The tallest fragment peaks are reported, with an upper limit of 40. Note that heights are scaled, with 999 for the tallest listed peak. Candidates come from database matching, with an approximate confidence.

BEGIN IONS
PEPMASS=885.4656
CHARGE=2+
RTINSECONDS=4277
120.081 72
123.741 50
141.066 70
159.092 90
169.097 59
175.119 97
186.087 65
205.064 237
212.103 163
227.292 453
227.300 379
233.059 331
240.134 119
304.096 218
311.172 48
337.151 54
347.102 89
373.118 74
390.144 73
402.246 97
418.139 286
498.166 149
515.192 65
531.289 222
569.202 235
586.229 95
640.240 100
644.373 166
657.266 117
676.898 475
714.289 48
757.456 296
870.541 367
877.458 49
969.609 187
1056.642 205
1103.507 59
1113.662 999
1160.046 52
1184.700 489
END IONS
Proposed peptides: not identified
Precursor neutral mass: 1768.917 Da

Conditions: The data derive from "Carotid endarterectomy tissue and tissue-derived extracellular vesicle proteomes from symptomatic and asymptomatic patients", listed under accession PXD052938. The sample material stems from Homo sapiens. Proteolytic enzyme: trypsin. MS/MS on Orbitrap Exploris 480, fragmentation by HCD.